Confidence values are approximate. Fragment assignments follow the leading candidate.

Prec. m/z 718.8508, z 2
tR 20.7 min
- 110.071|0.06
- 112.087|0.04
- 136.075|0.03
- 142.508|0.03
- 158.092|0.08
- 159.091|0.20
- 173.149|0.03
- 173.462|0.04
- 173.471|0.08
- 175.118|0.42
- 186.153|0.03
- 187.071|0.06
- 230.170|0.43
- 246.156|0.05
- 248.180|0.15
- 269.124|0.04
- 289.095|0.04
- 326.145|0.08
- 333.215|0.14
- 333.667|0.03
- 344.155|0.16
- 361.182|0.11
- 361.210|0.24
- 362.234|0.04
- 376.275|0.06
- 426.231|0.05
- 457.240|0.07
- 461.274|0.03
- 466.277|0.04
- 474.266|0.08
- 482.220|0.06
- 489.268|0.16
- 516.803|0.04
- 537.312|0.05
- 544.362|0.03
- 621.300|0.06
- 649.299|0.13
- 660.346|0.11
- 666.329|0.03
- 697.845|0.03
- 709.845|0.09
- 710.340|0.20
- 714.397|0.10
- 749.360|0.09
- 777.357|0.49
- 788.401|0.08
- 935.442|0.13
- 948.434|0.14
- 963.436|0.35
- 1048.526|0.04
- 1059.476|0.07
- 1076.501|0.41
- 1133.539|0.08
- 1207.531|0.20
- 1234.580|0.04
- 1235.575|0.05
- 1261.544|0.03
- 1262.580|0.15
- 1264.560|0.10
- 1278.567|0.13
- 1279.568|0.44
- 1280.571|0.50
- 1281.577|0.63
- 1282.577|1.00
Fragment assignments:
175.118: y1
361.182: y3
474.266: y4
660.346: y5
788.401: y6
948.434: y7
361.210: b1
489.268: b2
649.299: b3
777.357: b4
963.436: b5
1133.539: b7
1262.580: b8
158.092: y1-NH3
344.155: y3-NH3
457.240: y4-NH3
333.215: a1
461.274: a2
621.300: a3
749.360: a4
935.442: a5
1234.580: a8
709.845: p-H2O 2+
710.340: p-NH3 2+
187.071: internal GE
289.095: internal QC[+57.0215]
112.087: imm R-NH3
159.091: imm W
230.170: intact tag
1235.575: a8 M+1
Best candidate: [+229.1629]-MQC[+57.0215]QWLGER [99%]
Modified residues: a TMT 6/10/11-plex tag on the N-terminus and carbamidomethylation on C3 | Elemental formula: C58[13C]4H98N17[15N]O17S2 | Theoretical neutral mass: 1435.6903 Da | Cleavages seen: 8 of 8 | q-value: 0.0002 | Protein's organism: Chaetomium thermophilum | Observed mass: 1435.687 Da

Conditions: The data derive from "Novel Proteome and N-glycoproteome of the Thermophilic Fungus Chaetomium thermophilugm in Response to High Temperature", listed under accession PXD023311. The sample material stems from Thermochaetoides thermophila. Recorded for this sample: strain: CGMCC 3.17990; material: mycelium; medium: CCM medium; time: 3 days growth; temperature: 30, 50 and 55 °C mixed in one TMT set; fraction: 10. Proteins were cut into peptides with trypsin. Instrument = Q Exactive Plus; fragmentation = HCD.